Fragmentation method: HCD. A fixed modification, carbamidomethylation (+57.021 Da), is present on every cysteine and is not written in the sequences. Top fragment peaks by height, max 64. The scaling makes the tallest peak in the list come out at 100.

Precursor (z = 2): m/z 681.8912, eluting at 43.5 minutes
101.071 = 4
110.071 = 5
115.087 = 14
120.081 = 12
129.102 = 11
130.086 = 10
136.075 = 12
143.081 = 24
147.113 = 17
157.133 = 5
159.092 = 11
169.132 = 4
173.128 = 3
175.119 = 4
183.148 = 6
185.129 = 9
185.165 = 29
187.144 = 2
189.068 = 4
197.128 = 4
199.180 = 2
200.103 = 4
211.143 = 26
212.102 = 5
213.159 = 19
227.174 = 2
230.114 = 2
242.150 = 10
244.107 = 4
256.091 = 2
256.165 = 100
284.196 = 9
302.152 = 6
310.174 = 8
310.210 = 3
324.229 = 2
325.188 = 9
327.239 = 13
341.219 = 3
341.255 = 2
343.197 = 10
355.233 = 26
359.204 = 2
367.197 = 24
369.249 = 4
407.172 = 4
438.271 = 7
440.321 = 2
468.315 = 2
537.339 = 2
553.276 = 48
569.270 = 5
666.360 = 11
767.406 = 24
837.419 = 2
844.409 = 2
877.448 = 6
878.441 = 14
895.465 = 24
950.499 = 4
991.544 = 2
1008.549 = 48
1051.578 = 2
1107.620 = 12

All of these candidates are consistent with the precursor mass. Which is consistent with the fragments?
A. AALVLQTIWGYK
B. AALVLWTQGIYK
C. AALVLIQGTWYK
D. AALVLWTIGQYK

A = AALVLQTIWGYK.

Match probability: 0.99
Fragment ions:
imm Q: 101.07
a2: 115.09
y1-18: 129.10
y1-17: 130.09
imm Y: 136.08
b2: 143.08
y1: 147.11
internal AL-28: 157.13
imm W: 159.09
internal AL: 185.13
internal LV-28: 185.17
internal QT-18: 212.10
internal LV: 213.16
internal QT: 230.11
internal LQ: 242.15
internal WG: 244.11
b3: 256.17
internal ALV: 284.20
y2: 310.17
internal LQT-18: 325.19
a4: 327.24
internal VLQ: 341.22
internal LQT: 343.20
b4: 355.23
y3: 367.20
internal WGY: 407.17
a5: 440.32
b5: 468.32
y4: 553.28
y5: 666.36
y6: 767.41
y7-18: 877.45
y7-17: 878.44
y7: 895.47
y8: 1008.55
y9: 1107.62